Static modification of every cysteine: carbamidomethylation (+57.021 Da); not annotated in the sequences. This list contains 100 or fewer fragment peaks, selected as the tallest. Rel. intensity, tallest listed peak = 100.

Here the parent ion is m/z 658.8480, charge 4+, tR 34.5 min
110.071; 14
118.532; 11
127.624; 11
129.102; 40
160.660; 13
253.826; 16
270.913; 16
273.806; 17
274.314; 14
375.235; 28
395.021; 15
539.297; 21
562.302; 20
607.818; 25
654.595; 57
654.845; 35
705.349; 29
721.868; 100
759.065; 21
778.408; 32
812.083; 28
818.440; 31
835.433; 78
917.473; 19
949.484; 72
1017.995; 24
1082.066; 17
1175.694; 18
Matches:
1. KAASLKSNYNLPMHKMINTDLSR (fairly high)
Precursor mass error: +0.1 ppm
Bond coverage: 10 of 22
Order not shown by the fragments: K1-S4, L5-Y9, P12-M13, N18-D20, L21-R23
Peaks accounted for: 375.235 (y3); 705.349 (y6); 818.440 (y7); 949.484 (y8); 607.818 (y10++); 721.868 (y12++); 835.433 (y14++); 759.065 (y19+++); 539.297 (b10++); 778.408 (b14++); 654.595 (prec-NH3++++); 110.071 (imm. H); 654.845 (prec-NH3++++ M+1)

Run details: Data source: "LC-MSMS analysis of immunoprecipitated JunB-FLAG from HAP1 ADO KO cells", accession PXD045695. The sample is from Homo sapiens. Sample details: strain: HAP1; material: cells; genotype: ADO knockout, transfected with JUNB-FLAG plasmid; health: chronic myelogenous leukemia derived cell line; treatment: non-targeting control siRNA; dose: 25 nM siRNA; medium: IMDM; extract: JUNB-FLAG immunoprecipitation (Flag-Trap), Arg-C digest. Instrument: Orbitrap Eclipse (fragmentation by HCD).